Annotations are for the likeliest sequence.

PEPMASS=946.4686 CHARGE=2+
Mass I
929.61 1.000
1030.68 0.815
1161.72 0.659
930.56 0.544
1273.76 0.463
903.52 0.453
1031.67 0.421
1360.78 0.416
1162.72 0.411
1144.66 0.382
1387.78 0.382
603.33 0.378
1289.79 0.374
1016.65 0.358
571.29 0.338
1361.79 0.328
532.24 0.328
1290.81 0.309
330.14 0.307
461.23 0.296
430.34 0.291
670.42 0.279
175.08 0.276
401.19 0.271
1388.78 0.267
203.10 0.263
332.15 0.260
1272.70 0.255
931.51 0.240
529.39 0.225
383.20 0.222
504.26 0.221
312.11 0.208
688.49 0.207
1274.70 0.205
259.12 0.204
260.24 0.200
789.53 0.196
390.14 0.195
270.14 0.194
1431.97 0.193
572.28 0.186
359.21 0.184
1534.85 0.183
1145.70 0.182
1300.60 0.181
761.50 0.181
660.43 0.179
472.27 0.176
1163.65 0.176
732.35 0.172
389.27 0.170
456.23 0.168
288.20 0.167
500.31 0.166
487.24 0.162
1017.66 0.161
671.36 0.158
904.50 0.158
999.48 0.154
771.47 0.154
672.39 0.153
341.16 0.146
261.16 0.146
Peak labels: 260.24 y2 +LK, 359.21 y3 +V, 430.34 y4 +A, 529.39 y5 +V, 660.43 y6 +M, 761.50 y7 +T, 929.61 y9 +PA, 1030.68 y10 +T, 1161.72 y11 +M, 1289.79 y12 +Q, 1360.78 y13 +A, 1431.97 y14 +A, 203.10 b2 +AM, 332.15 b3 +E, 461.23 b4 +E, 532.24 b5 +A, 603.33 b6 +A, 1144.66 y11-NH3, 1272.70 y12-NH3, 175.08 a2, 504.26 a5, 930.56 y9 13C, 1031.67 y10 13C, 1145.70 y11-NH3 13C, 1162.72 y11 13C, 1290.81 y12 13C, 1361.79 y13 13C
Possible peptides: {"AMEEAAQMTPATMVAVLK": 0.99}
PTMs: none; Molecular formula: C80H138N20O26S3; Calculated mass: 1890.9253 Da; Precursor mass error: -1.4 ppm; Matched intensity: 54%; Observed mass: 1890.923 Da; Stretches of unproven order: A1-M2, P10-A11, L17-K18

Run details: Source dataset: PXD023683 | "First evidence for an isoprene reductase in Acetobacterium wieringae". An anaerobic enrichment culture dominated by Acetobacterium wieringae (with a minor Comamonas sp.) was grown on H2/bicarbonate with or without isoprene to find proteins involved in isoprene reduction to methylbutene. Label-free comparative metaproteomics of replicate cultures from both conditions was combined with metagenome-assembled genomes. The sample: organism: enrichment culture (Acetobacterium wieringae and Comamonas sp.); material: cells; medium: H2/bicarbonate minimal medium; treatment: no isoprene; time: 10 days. Proteolysis was carried out with trypsin. Setup: Orbitrap Fusion Lumos, HCD. Fragment masses are of low resolution, good to about 0.5 m/z.